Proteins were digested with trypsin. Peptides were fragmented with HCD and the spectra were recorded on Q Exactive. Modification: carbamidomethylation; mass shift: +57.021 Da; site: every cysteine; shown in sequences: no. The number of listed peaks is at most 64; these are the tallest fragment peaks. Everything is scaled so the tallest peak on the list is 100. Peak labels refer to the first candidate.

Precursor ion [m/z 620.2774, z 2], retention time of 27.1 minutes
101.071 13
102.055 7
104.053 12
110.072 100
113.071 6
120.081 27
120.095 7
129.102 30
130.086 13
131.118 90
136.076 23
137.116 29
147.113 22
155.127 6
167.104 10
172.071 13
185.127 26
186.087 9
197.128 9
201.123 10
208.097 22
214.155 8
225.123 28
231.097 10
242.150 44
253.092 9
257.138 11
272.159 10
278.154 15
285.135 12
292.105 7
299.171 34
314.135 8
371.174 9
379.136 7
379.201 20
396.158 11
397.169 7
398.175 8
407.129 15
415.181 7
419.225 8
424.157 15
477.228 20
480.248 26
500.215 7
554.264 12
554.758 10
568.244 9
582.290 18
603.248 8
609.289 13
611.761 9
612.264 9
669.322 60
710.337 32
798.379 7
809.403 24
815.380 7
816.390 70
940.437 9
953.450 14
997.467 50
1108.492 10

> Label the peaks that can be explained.
110.072 is imm H, 816.390 is y6, 669.322 is y5, 120.081 is imm F, 185.127 is y1, 136.076 is imm Y, 477.228 is y7^2, 582.290 is y4, 424.157 is b4, 407.129 is b4-NH3, 953.450 is y7, 172.071 is b2, 272.159 is y2, 612.264 is parent-NH3^2 13C, 611.761 is parent-NH3^2, 419.225 is y3, 798.379 is y6-H2O

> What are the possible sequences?
NGDHFSYFSR(+10)
Posterior probability: 0.99

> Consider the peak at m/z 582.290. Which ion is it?
That peak, m/z 582.290, is y4: the last 4 residues (YFSR), charge 1+.

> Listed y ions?
y1, y2, y3, y4, y5, y6 and y7.

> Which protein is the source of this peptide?
DNA ligase 3 (LIG3, P49916), residues 519 to 528.